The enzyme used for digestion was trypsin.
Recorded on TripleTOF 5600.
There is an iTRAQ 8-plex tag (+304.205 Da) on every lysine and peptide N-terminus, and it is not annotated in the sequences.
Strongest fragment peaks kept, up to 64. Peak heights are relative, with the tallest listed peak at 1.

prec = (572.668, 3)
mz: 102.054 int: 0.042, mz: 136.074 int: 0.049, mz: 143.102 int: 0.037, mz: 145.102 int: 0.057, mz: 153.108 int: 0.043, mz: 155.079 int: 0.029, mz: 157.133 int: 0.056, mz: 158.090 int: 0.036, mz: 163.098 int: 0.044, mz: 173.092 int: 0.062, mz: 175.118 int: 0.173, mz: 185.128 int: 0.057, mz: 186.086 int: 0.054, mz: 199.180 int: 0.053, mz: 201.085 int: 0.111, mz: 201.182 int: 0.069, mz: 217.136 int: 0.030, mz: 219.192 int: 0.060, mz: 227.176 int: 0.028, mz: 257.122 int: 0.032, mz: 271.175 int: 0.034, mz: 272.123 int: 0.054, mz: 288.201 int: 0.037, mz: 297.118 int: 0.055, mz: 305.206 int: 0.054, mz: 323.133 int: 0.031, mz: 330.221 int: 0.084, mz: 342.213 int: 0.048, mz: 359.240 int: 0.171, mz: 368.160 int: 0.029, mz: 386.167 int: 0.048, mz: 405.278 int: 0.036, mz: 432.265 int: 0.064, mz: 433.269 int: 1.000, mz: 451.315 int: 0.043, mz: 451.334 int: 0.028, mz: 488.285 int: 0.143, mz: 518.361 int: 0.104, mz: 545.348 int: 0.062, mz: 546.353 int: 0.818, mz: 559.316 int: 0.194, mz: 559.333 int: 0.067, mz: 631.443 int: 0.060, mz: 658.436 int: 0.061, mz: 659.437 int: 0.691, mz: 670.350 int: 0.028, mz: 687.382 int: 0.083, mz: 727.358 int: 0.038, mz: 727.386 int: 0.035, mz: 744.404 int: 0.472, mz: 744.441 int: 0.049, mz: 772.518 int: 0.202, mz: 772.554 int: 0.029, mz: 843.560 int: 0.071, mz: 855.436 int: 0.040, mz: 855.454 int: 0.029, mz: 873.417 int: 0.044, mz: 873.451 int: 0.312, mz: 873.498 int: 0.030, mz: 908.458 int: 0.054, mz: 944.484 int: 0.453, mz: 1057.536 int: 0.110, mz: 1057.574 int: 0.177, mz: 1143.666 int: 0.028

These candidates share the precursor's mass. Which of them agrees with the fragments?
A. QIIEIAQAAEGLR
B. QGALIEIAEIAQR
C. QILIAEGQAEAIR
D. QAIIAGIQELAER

Answer: C (QILIAEGQAEAIR).

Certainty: very high
Peak identities:
  175.118 y1
  288.201 y2
  359.240 y3
  488.285 y4
  559.316 y5
  687.382 y6
  744.404 y7
  873.451 y8
  944.484 y9
  1057.574 y10
  433.269 b1
  546.353 b2
  659.437 b3
  772.518 b4
  843.560 b5
  158.090 y1-NH3
  271.175 y2-NH3
  342.213 y3-NH3
  670.350 y6-NH3
  727.386 y7-NH3
  855.436 y8-H2O
  405.278 a1
  518.361 a2
  631.443 a3
  157.133 internal IA-CO
  173.092 internal AE-CO
  185.128 internal IA
  186.086 internal GQ
  199.180 internal IL-CO
  201.085 internal AE
  227.176 internal IL
  257.122 internal GQA
  272.123 internal AEA
  386.167 internal AEGQ
  102.054 Imm-E